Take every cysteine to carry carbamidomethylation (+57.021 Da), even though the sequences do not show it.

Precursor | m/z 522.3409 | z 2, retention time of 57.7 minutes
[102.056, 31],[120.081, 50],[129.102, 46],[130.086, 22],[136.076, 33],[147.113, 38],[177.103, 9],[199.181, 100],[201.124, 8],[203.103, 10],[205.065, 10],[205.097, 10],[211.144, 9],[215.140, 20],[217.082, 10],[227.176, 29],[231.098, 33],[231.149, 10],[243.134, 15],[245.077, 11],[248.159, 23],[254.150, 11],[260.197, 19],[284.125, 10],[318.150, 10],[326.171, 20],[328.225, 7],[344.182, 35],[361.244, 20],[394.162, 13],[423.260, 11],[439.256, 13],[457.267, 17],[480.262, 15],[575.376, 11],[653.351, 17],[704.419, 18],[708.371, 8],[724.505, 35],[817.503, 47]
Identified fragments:
mz,ion
147.113,y1+
248.159,y2+
361.244,y3+
575.376,y5+
704.419,y6+
817.503,y7+
227.176,b2+
129.102,y1-H2O+
130.086,y1-NH3+
199.181,a2+
326.171,int(LET-H2O)
328.225,int(TLL)
344.182,int(LET)
457.267,int(ILET)
102.056,imm(E)
Proposed sequence: LILETLLTK
Est. probability: 0.99
Runners-up: none
Modifications: none; Theoretical neutral mass: 1042.6638 Da; Precursor error: +3.3 ppm; Intensity explained: 54%; Bond coverage: 6 of 8; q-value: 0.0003; Protein: TPR protein (TPE_1490, S5ZUV2); Protein positions: 691-699; Measured neutral mass: 1042.667 Da; Order not fixed by the main ion series: T5-L6
Looks chimeric with: KFGFIDEATEYLK/3 at m/z 520.94, with y2+ 260.197, y3+ 423.260, b4+ 480.262, y5+ 653.351, b6+ 708.371

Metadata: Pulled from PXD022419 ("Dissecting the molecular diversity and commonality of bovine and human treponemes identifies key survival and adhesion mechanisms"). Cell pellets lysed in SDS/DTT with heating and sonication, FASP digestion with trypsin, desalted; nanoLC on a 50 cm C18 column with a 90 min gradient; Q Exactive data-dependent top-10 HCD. Recorded for this sample: organism: Treponema pedis; material: cell pellet. Enzyme: trypsin. What were the spectra measured on? Q Exactive.